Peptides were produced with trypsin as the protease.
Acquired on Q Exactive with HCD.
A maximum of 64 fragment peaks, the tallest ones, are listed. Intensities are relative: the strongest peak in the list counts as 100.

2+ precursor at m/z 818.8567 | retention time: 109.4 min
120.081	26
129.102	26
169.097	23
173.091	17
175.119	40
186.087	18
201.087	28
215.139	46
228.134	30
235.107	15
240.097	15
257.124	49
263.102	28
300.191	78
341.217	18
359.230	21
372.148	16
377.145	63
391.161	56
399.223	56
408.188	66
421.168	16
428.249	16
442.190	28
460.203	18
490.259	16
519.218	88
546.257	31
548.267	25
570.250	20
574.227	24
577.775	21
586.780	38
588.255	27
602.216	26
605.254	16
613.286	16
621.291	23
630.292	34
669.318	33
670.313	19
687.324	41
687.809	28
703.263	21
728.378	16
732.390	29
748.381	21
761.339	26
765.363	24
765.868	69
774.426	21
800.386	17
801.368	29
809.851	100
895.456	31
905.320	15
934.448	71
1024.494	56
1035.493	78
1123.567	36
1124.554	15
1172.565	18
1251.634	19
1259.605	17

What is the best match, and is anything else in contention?
DFDSHTSDLEDISR
Probability: 99%
Also possible: none close

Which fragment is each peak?
175.119 [y1], 490.259 [y4], 732.390 [y6], 934.448 [y8], 1035.493 [y9], 1172.565 [y10], 586.780 [y10^2+], 1259.605 [y11], 630.292 [y11^2+], 687.809 [y12^2+], 761.339 [y13^2+], 263.102 [b2], 602.216 [b5], 703.263 [b6], 905.320 [b8], 574.227 [b10^2+], 577.775 [y10-18^2+], 621.291 [y11-18^2+], 235.107 [a2], 809.851 [p-18^2+], 120.081 [immonium F]